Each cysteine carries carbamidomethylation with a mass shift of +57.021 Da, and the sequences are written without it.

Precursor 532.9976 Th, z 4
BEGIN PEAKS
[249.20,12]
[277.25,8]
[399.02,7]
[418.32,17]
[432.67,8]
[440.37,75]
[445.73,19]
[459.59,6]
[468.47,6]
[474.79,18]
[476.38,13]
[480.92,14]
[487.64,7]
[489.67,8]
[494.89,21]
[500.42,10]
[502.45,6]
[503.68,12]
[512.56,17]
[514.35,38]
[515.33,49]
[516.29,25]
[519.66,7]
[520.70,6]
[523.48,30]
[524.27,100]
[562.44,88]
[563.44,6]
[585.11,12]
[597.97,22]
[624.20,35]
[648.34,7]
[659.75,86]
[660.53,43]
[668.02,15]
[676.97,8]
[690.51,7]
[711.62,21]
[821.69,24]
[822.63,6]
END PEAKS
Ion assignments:
399.02,y11+++
468.47,b9++
476.38,y8++
480.92,y14+++
494.89,b10-H2O++
503.68,b10++
523.48,b11-H2O++
562.44,y10++
597.97,y11++
648.34,y12++
668.02,y13-H2O++
676.97,y13++
690.51,b6
Peptide call: LKVEGYSGTAGDSM[+15.9949]AYHNGR
Probability: 90%
Lower-ranked matches: none found
Mods: oxidation on M14
Explained intensity: 27%
Protein: Tenascin (TNC, P24821)
Observed mass: 2127.961 Da

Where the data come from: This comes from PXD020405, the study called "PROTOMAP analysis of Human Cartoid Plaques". Species sampled: Homo sapiens. The sample: material: carotid atherosclerotic plaque tissue; clinical group: carotid atherosclerosis; method: SDS-PAGE in-gel tryptic digest, label-free LC-MS/MS; fraction: gel band 3. enzyme=trypsin. Acquired with CID fragmentation. Low-resolution MS/MS; allow 0.5 m/z on fragment masses.